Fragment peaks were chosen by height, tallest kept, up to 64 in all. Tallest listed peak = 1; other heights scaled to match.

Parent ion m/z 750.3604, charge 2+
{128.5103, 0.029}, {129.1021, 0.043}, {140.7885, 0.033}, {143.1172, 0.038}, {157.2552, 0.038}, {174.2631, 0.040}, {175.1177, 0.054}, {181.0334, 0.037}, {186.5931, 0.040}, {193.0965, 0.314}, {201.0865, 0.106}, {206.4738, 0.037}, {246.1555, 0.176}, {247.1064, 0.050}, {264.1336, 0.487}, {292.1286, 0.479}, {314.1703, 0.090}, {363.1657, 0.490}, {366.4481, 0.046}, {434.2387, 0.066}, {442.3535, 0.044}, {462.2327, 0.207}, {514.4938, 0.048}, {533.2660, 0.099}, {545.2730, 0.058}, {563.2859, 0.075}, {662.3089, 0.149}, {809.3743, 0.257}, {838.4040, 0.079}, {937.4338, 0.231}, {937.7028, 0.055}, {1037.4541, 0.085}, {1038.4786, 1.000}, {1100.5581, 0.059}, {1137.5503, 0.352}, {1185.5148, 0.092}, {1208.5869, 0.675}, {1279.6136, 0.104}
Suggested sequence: (+57.02)-YAAVTQFEATDAR
Certainty: favoured
Neutral mass: 1498.706 Da
Labelled peaks:
- b(9)+, 1038.48
- y(11)+, 1208.59
- b(3)+, 363.17
- a(2)+, 264.13
- b(2)+, 292.13
- y(10)+, 1137.55
- a(1)+, 193.10
- y(7)+, 809.37
- y(8)+, 937.43
- b(4)+, 462.23
- y(2)+, 246.16
- y(6)+, 662.31
- EA internal, 201.09
- y(12)+, 1279.61
- y(5)+, 533.27
- b(7)+, 838.40
- b(5)+, 563.29
- a(4)+, 434.24
- b(5)-H2O+, 545.27
- y(1)+, 175.12

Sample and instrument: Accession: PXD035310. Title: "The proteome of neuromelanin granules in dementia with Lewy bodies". organism=Homo sapiens. The peptides result from digestion with trypsin. Acquisition details: instrument Orbitrap Fusion Lumos, fragmentation HCD.